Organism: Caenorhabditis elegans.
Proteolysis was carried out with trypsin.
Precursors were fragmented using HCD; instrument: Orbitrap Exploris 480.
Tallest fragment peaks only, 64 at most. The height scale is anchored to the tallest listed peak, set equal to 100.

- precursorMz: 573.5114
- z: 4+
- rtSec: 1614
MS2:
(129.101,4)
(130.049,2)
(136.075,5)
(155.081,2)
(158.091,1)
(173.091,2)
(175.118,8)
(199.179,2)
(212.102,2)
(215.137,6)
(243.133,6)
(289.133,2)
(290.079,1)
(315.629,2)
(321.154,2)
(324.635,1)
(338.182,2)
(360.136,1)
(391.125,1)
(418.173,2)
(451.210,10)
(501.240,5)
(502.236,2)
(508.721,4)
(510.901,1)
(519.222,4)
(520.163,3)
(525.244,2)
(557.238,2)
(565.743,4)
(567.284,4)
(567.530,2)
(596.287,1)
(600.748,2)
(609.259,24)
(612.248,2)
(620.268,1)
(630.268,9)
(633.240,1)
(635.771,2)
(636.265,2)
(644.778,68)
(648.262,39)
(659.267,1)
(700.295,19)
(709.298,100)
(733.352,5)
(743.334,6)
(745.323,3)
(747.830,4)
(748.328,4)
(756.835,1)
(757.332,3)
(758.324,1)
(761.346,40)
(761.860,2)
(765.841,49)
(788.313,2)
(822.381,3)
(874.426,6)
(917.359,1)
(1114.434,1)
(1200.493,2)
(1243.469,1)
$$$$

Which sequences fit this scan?
KC(cam)ETEILEASNDRDEYYR
Confidence in the match: 99%

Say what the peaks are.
{"136.075": "immonium Y", "158.091": "y1-NH3+", "175.118": "y1+", "215.137": "internal EI-CO", "243.133": "internal EI", "289.133": "b2+", "290.079": "internal C(cam)E", "315.629": "b5-H2O++", "321.154": "y2-NH3+", "324.635": "b5++", "338.182": "y2+", "360.136": "internal ETE", "391.125": "internal C(cam)ET", "418.173": "b3+", "451.210": "y6++", "501.240": "y3+", "502.236": "b8++", "508.721": "y7++", "510.901": "y12+++", "519.222": "b4+", "565.743": "y8++", "600.748": "y9-NH3++", "609.259": "y9++", "620.268": "a5+", "635.771": "y10-H2O++", "636.265": "y10-NH3++", "644.778": "y10++", "648.262": "b5+", "700.295": "y11-H2O++", "709.298": "y11++", "733.352": "a6+", "743.334": "b6-H2O+", "756.835": "y12-H2O++", "757.332": "y12-NH3++", "761.346": "b6+", "765.841": "y12++", "822.381": "y13++", "874.426": "b7+", "1200.493": "y9-NH3+"}

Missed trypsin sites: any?
Yes, 2: after K1 and R13.